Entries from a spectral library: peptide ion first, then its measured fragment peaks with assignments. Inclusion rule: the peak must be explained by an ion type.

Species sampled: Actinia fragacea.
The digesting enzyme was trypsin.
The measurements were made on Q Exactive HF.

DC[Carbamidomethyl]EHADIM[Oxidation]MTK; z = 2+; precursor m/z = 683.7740
102.055 18 imm. E
104.053 19 imm. M
110.071 66 imm. H
129.102 87 y(1)-H2O
130.086 29 y(1)-NH3
147.113 91 y(1)
248.160 46 y(2)
276.063 18 b(2)
379.199 18 y(3)
514.173 27 a(4)
526.238 19 y(4)
542.166 22 b(4)
575.322 18 y(5)-CH4SO
639.320 18 y(5)
651.774 100 precursor-CH4SO++
675.262 24 precursor-NH3++
728.228 45 b(6)
761.384 31 y(7)-CH4SO
825.379 40 y(7)
841.312 30 b(7)
924.353 18 b(8)-CH4SO
988.349 20 b(8)
Match probability: 0.98

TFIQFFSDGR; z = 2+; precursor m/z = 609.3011
101.071 8 imm. Q
120.081 31 imm. F
175.118 6 y(1)
221.128 100 a(2)
231.112 2 b(2)-H2O
232.140 40 y(2)
233.164 7 internal FI-CO
242.149 17 internal IQ
248.138 2 internal QF-CO
249.123 68 b(2)
261.159 2 internal FI
276.133 6 internal QF
344.197 4 b(3)-H2O
347.167 7 y(3)
350.133 2 internal FSD
362.206 8 b(3)
389.217 3 internal FIQ
417.172 2 y(4)-NH3
419.694 7 y(7)-H2O++
434.198 12 y(4)
564.239 2 y(5)-NH3
581.265 31 y(5)
710.320 2 y(6)-H2O
728.333 71 y(6)
838.382 9 y(7)-H2O
839.366 21 y(7)-NH3
856.391 60 y(7)
969.475 45 y(8)
Match probability: 0.99

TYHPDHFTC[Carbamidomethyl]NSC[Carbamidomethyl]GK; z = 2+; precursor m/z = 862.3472
110.071 94 imm. H
129.102 15 y(1)-H2O
147.113 10 y(1)
204.134 18 y(2)
235.119 9 internal HP
364.164 23 y(3)
384.167 27 b(3)-H2O
402.175 100 b(3)
451.194 12 y(4)
614.256 18 b(5)
661.765 19 y(11)++
721.290 23 y(12)-H2O++
725.266 15 y(6)
730.293 31 y(12)++
826.317 20 y(7)
853.847 10 precursor-NH3++
973.377 23 y(8)
1110.434 26 y(9)
1225.465 24 y(10)
1305.508 16 y(11)-NH3
1322.524 97 y(11)
Match probability: 0.99

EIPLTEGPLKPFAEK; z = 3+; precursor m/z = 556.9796
102.055 13 a(1)
120.081 16 imm. F
129.102 48 y(1)-H2O
130.086 14 y(1)-NH3
147.112 24 y(1)
155.081 5 internal GP
183.149 54 internal IP-CO
211.143 25 internal IP
215.138 100 a(2)
225.122 8 b(2)-H2O
231.097 7 internal TE
243.133 12 b(2)
245.128 5 internal PF
258.144 8 y(2)-H2O
268.165 5 internal GPL
276.154 5 y(2)
296.159 7 y(5)++
312.191 13 a(3)
316.165 5 internal PFA
339.238 5 internal PLK
347.191 7 y(3)
441.233 6 internal PLTE
445.207 7 internal PFAE
476.268 30 y(13)+++
493.785 20 y(9)++
498.254 8 internal PLTEG
549.303 6 y(10)-H2O++
573.306 13 y(5)-H2O
591.311 48 y(5)
608.829 43 y(11)++
656.368 4 y(12)-H2O++
665.371 22 y(12)++
713.897 27 y(13)++
719.405 8 y(6)
929.540 9 y(8)
986.564 17 y(9)
1115.606 7 y(10)
1216.651 15 y(11)
Match probability: 0.99

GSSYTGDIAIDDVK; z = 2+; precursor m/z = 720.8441
129.102 41 y(1)-H2O
130.086 13 y(1)-NH3
136.075 100 imm. Y
145.061 8 b(2)
147.112 42 y(1)
214.081 24 b(3)-H2O
223.107 18 internal SY-CO
246.180 24 y(2)
251.102 14 internal SY
256.092 9 internal TGD-H2O
265.117 12 internal YT
274.103 13 internal TGD
357.175 13 internal GDIA
361.205 10 y(3)
387.186 8 internal TGDI
476.234 26 y(4)
589.318 17 y(5)
639.812 11 y(12)-H2O++
660.354 32 y(6)
773.436 18 y(7)
888.464 12 y(8)
945.487 52 y(9)
1046.534 61 y(10)
Match probability: 0.99

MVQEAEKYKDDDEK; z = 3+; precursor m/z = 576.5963
101.071 11 imm. Q
102.055 4 imm. E
104.053 39 imm. M
129.102 51 y(1)-H2O
130.086 10 y(1)-NH3
136.075 10 imm. Y
147.112 22 y(1)
203.121 100 a(2)
228.133 9 internal VQ
230.113 5 internal QE-CO
231.115 17 b(2)
258.108 7 internal QE
258.144 29 y(2)-H2O
276.154 29 y(2)
359.172 6 b(3)
391.180 6 y(3)
506.206 7 y(4)
620.785 7 y(10)++
621.231 9 y(5)
676.301 9 y(11)-H2O++
685.307 18 y(11)++
731.320 8 y(6)-H2O
740.329 26 y(12)-H2O++
740.824 58 y(12)-NH3++
749.335 37 y(6)
798.870 25 y(13)++
894.381 6 y(7)-H2O
912.393 16 y(7)
1040.482 8 y(8)
1240.563 8 y(10)
Match probability: 0.99